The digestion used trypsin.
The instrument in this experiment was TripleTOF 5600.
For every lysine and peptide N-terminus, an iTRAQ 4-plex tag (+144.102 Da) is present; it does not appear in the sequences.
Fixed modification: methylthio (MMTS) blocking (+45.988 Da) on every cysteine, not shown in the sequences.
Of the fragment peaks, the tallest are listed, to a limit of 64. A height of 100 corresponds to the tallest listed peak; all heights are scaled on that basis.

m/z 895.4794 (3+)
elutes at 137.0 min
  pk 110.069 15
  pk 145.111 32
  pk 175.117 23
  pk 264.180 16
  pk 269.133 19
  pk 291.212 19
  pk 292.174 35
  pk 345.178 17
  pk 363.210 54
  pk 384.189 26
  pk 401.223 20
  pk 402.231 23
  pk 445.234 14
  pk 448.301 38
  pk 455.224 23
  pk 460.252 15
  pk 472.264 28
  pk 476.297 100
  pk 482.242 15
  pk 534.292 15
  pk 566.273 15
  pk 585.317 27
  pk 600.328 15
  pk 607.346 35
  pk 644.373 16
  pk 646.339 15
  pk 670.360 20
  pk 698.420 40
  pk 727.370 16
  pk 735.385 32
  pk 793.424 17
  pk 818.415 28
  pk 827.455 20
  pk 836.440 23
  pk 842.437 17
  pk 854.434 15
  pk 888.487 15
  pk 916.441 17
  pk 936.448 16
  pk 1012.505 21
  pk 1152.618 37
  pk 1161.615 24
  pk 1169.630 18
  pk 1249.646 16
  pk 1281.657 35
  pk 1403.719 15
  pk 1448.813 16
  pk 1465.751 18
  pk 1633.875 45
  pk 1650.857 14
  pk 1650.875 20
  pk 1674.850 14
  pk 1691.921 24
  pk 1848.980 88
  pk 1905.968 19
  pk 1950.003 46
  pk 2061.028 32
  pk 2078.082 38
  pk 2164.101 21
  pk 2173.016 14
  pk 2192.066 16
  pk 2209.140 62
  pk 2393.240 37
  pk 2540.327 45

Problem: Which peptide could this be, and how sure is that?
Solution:
  FALMQTPTPAALEGERELLAPER (0.99)

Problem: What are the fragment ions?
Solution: y1 +R 175.117, y6 698.420, y7 +E 827.455, y10 +GER 1169.630, y10(2+) 585.317, y15 1650.875, y17 +PT 1848.980, y18 +T 1950.003, y19 +Q 2078.082, y20 +M 2209.140, y21(2+) +L 1161.615, y22 +A 2393.240, b1 +F 292.174, b2 +A 363.210, b3 +L 476.297, b4 +M 607.346, b5 +Q 735.385, b6 +T 836.440, y3-NH3 384.189, y4-NH3 455.224, y10-NH3 1152.618, y11-NH3 1281.657, y13-NH3 1465.751, y15-NH3 1633.875, y19-NH3 2061.028, y20-NH3 2192.066, a1 264.180, a3 448.301

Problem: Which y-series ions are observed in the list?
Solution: y1, y6, y7, y10, y15, y17, y18, y19, y20, y21 and y22.